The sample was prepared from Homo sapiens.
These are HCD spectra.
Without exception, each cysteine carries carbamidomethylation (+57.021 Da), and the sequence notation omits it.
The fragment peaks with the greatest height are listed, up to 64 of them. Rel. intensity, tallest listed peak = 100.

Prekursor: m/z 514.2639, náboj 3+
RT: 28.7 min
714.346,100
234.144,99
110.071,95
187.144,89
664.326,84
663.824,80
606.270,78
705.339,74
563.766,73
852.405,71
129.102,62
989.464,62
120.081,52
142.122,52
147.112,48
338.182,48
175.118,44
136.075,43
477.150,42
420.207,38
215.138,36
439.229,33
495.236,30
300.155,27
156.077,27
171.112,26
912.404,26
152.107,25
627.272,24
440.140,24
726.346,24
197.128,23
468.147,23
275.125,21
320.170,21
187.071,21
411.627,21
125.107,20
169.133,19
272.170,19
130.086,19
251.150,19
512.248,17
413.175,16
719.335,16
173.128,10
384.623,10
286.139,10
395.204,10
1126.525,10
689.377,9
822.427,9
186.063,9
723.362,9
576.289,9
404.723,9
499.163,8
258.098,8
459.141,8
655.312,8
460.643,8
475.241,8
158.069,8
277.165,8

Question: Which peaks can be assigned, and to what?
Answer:
147.112  y1
234.144  y2
420.207  y4
606.270  y6
705.339  y7
852.405  y8
989.464  y9
495.236  y9(2+)
1126.525  y10
563.766  y10(2+)
663.824  y12(2+)
714.346  y13(2+)
215.138  b2
689.377  b6
129.102  y1-H2O
130.086  y1-NH3
655.312  y12-NH3(2+)
197.128  b2-H2O
187.144  a2
187.071  internal GE
251.150  internal LH
275.125  internal HH
286.139  internal VGE
320.170  internal SLH-H2O
338.182  internal SLH
439.229  internal TSLH
475.241  internal SLHH
110.071  imm. H
120.081  imm. F
664.326  y12(2+) isotope

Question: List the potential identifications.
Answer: LTSLHHFVGEGESK, 0.99
Another precursor seems to contribute: IGEVDVEQH, 2+, precursor 513.25. Ions: y1 156.077, b2 171.112, b3 300.155, y3 413.175, y4 512.248, y5 627.272, y8 912.404